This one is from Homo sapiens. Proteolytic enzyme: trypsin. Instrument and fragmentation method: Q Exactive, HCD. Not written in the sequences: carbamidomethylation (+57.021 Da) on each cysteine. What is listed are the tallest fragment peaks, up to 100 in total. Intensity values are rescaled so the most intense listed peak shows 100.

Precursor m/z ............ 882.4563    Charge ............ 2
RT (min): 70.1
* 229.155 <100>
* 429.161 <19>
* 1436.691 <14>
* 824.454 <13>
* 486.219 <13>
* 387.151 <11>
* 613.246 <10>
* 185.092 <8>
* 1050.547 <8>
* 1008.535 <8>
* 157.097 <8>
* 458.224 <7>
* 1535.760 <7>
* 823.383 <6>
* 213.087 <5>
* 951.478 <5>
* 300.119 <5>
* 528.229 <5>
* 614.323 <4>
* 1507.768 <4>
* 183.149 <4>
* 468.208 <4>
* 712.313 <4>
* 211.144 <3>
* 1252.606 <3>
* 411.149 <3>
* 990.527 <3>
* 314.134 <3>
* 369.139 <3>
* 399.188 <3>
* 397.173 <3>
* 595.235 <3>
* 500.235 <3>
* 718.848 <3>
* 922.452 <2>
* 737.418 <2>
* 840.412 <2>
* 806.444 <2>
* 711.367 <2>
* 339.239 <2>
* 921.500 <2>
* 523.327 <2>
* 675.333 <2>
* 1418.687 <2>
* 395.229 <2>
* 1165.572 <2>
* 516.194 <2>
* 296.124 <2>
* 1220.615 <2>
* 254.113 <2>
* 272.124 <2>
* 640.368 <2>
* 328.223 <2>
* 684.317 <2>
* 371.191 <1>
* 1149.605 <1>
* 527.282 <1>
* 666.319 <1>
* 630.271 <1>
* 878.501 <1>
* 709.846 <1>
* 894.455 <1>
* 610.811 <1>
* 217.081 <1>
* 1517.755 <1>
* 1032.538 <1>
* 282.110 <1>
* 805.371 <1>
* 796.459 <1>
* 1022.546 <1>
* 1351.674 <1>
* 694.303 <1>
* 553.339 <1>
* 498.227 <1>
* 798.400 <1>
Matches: {"SPSDVKPLPSPDTDVPL": "99%"}
Mods: none | Formula: C78H126N18O28 | Share of listed intensity explained: 80% | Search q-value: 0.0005 | From protein: Glycophorin-A (GYPA, P02724) | Observed mass: 1762.898 Da | Cleavage: one end was not made by the enzyme | Order not fixed by the main ion series: S1-P2, K6-P7, P11-D12, T13-D14, P16-L17
Annotation:
y2 229.16
y3 328.22
b2 185.09
b3 272.12
b4 387.15
b5 486.22
b7 711.37
b8 824.45
b9 921.50
b10 1008.54
b12 1220.62
b12++ 610.81
b14 1436.69
b14++ 718.85
b15 1535.76
y2-H2O 211.14
y9-H2O 922.45
b3-H2O 254.11
b4-H2O 369.14
b5-H2O 468.21
b8-H2O 806.44
b10-H2O 990.53
b14-H2O 1418.69
b14-H2O++ 709.85
b15-H2O 1517.76
a2 157.10
a5 458.22
a8 796.46
a15 1507.77
internal PD 213.09
internal DT 217.08
internal PSD-H2O 282.11
internal PDT-H2O 296.12
internal PSD 300.12
internal PDT 314.13
internal KPL 339.24
internal PLPS 395.23
internal PSPD 397.17
internal PSDV 399.19
internal PDTD 429.16
internal PSDVK 527.28
internal PDTDV 528.23
internal PSPDTD 613.25